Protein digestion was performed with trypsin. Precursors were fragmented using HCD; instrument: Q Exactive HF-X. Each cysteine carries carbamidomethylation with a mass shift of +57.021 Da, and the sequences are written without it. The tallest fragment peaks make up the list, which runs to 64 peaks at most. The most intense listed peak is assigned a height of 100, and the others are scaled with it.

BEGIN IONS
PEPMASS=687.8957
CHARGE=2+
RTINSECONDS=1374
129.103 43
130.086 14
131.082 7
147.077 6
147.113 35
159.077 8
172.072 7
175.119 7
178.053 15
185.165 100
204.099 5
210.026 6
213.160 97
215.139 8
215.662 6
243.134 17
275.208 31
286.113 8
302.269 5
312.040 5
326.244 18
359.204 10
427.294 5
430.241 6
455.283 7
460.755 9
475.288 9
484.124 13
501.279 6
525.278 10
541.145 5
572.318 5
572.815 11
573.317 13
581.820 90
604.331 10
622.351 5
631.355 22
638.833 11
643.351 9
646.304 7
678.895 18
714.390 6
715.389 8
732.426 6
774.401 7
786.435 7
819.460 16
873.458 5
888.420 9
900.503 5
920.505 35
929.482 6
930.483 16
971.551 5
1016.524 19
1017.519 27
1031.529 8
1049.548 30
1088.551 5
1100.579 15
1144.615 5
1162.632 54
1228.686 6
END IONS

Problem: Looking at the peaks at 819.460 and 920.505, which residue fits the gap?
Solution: The spacing of 101.045 matches threonine (T), whose residue mass is 101.048.

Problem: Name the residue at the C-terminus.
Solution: Lysine, i.e. K.

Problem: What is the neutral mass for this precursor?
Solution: 1373.777 Da, i.e. (m/z − 1.00728) × 2.

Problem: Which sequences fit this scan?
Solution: LVLETSKEAEKK
P(correct): 0.99

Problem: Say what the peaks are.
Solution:
  185.165 a2
  213.160 b2
  581.820 y10++
  1162.632 y10
  129.103 y1-H2O
  147.113 y1
  920.505 y8
  275.208 y2
  1049.548 y9
  631.355 y11++
  326.244 b3
  678.895 p-H2O++
  243.134 int. LE
  819.460 y7
  1100.579 b10
  130.086 y1-NH3
  573.317 y10-H2O++ isotope
  572.815 y10-H2O++
  525.278 y9++
  604.331 y5
  475.288 y4
  460.755 y8++
  215.139 int. LE-CO
  1031.529 y9-H2O
  455.283 b4
  1228.686 b11
  732.426 y6
  1144.615 y10-H2O
  900.503 b8
  622.351 y11-H2O++
  427.294 a4
  971.551 b9
Looks chimeric with: GNNASGSAAAAAAPSR, 2+, precursor 686.83. Ions: b2 172.072, y1 175.119, b3 286.113, y3 359.204, y4 430.241, y5 501.279, y6 572.318, y7 643.351, y8 714.390, y11 929.482